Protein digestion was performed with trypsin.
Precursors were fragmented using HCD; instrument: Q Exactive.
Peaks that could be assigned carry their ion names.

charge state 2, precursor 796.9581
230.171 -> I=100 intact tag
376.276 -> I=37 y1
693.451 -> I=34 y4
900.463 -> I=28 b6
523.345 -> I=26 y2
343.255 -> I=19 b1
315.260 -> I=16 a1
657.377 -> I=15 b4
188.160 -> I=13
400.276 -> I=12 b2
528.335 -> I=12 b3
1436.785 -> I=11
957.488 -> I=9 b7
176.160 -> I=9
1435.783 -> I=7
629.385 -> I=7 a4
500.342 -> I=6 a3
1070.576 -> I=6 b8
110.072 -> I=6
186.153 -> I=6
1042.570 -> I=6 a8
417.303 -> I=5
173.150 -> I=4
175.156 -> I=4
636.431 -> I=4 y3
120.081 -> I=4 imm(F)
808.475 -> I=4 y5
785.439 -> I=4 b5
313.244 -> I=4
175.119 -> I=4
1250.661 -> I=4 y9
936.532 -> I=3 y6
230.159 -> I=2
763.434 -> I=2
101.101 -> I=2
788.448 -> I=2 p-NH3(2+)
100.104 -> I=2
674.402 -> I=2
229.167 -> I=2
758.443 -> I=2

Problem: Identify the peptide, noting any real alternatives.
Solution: (+229.16)-LGQEQDGIFK(+229.16) (secure)

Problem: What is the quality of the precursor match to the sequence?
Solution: We calculate m/z 796.9561, so the error is +2.6 ppm.

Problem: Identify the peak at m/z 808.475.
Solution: It is y5 at m/z 808.475: the last 5 residues (DGIFK), charge 1+.

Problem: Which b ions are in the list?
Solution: b1, b2, b3, b4, b5, b6, b7 and b8.

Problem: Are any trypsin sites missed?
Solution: No site was missed.